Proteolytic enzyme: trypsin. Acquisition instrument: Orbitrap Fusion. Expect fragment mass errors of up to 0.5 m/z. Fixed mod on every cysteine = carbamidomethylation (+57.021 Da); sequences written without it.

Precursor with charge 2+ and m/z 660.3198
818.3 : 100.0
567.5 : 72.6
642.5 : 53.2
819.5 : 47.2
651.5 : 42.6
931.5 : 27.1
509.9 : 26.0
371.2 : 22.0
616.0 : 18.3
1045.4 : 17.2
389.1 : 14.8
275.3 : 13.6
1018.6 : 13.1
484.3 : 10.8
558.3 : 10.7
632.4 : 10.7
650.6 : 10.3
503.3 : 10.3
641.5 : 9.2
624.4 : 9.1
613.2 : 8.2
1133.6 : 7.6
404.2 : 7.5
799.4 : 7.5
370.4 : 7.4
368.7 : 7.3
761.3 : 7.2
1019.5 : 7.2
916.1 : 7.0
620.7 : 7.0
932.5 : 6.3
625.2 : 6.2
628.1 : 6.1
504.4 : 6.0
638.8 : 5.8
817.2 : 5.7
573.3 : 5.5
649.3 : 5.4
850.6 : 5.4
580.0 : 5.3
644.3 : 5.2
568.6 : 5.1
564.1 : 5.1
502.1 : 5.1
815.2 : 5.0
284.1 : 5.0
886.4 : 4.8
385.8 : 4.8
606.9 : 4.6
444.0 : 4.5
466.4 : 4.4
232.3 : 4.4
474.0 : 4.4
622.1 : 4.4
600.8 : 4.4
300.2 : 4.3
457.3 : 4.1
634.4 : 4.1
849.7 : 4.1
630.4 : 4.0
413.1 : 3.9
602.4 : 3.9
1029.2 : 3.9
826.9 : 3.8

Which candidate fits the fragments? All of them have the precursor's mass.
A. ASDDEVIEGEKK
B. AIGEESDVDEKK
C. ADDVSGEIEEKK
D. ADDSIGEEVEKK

Candidate D. How many b and y ions does each candidate match? 8 for A, 7 for B, 9 for C and 18 for D.

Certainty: firm, 99%
Ions assigned: 275.3 y2; 284.1 b3-H2O; 371.2 b4-H2O; 389.1 b4; 404.2 y3; 484.3 b5-H2O; 502.1 b5; 503.3 y4; 509.9 y9^2; 558.3 y10-H2O^2; 567.5 y10^2; 616.0 y11-H2O^2; 632.4 y5; 651.5 parent-H2O^2; 761.3 y6; 817.2 b8; 818.3 y7; 819.5 y7 13C; 931.5 y8; 932.5 y8 13C; 1018.6 y9; 1019.5 y9 13C; 1045.4 b10; 1133.6 y10